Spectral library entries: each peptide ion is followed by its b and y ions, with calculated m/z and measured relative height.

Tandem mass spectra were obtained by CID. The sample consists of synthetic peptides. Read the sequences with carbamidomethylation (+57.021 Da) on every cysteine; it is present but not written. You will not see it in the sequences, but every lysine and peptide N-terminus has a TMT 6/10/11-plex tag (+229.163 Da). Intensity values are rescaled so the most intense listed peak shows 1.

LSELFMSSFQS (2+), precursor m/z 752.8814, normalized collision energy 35
> 950.522, 1.00 "b6"
> 1271.654, 0.62 "b9"
> 1037.554, 0.60 "b7"
> 819.481, 0.59 "b5"
> 1124.586, 0.51 "b8"
> 672.413, 0.46 "b4"
> 555.241, 0.34 "y5"
> 686.281, 0.34 "y6"
> 833.350, 0.16 "y7"
> 234.108, 0.13 "y2"
> 468.209, 0.13 "y4"
> 381.177, 0.12 "y3"
> 559.329, 0.10 "b3"
> 1162.509, 0.06 "y10"
> 343.254, 0.04 "b1"
> 430.286, 0.04 "b2"
> 946.434, 0.04 "y8"
> 1075.476, 0.03 "y9"

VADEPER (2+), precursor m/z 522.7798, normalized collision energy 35
> 515.303, 1.00 "b3"
> 401.214, 0.63 "y3"
> 530.257, 0.52 "y4"
> 644.345, 0.52 "b4"
> 870.441, 0.19 "b6"
> 645.284, 0.18 "y5"
> 175.119, 0.15 "y1"
> 329.239, 0.08 "b1"
> 716.321, 0.06 "y6"
> 400.276, 0.05 "b2"
> 741.398, 0.02 "b5"

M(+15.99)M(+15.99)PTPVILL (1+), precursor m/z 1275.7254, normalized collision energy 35
> 1144.631, 1.00 "b8"
> 1031.547, 0.73 "b7"
> 918.463, 0.48 "b6"
> 722.341, 0.24 "b4"
> 524.241, 0.12 "b2"
> 752.492, 0.08 "y7"
> 899.527, 0.08 "y8"
> 377.206, 0.03 "b1"
> 554.391, 0.03 "y5"
> 621.294, 0.03 "b3"
> 655.439, 0.01 "y6"